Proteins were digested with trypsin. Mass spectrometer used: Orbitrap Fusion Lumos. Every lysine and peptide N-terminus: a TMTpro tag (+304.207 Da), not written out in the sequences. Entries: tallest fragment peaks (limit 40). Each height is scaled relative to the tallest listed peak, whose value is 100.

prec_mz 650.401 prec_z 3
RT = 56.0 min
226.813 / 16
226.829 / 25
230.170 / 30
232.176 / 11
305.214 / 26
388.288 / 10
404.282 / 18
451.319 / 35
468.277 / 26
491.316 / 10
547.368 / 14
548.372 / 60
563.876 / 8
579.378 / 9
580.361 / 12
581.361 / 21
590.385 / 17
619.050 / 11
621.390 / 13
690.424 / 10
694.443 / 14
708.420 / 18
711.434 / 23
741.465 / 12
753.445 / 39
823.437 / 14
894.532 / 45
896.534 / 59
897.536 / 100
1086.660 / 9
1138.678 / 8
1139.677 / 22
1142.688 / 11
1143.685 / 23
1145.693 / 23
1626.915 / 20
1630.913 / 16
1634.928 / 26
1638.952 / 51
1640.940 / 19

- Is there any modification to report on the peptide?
  The answer is no.

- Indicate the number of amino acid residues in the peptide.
  Peptide length = 8 residues.

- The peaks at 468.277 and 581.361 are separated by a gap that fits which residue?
  Observed difference: 113.084. Matching residue: leucine or isoleucine (L/I). Residue mass: 113.084.

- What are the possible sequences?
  {"YIIKDEQK": "99%"}

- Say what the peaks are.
  intact tag: 305.214
y1: 451.319
b1: 468.277
b4++: 563.876
y2: 579.378
b2: 581.361
b5++: 621.390
b3: 694.443
y3: 708.420
y7++: 741.465